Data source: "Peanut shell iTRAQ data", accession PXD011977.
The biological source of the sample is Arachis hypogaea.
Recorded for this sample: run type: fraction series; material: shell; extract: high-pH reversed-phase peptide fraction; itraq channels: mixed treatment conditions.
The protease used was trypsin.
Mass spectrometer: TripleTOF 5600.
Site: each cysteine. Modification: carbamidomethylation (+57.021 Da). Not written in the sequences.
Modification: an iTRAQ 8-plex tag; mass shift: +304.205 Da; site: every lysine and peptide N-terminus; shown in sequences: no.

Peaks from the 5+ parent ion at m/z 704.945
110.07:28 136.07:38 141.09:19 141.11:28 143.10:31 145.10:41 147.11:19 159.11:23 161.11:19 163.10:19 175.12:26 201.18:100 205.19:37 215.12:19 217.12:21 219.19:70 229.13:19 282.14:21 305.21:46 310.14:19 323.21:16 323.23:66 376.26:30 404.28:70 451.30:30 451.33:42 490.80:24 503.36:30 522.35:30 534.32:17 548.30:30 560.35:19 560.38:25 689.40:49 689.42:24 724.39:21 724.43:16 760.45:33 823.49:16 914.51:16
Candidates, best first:
  VVGEAPPDQSDEYNHQGSQQNLVSDAK [fairly confident]
Modifications: only the fixed ones; Chemical formula: C135[13C]14H234N42[15N]2O54; Monoisotopic mass: 3519.7327 Da; Protein: Enhancer of mRNA-decapping protein 4 WD40 repeat region domain-containing protein (Ahy_B01g051986, A0A445ANH3); Measured neutral mass: 3519.689 Da; Residues the ladder does not order: P6-L22, S24-D25
Assigned peaks: 451.33 (y1), 522.35 (y2), 724.43 (y4), 823.49 (y5), 404.28 (b1), 503.36 (b2), 560.38 (b3), 689.42 (b4), 760.45 (b5), 110.07 (immonium H), 136.07 (immonium Y)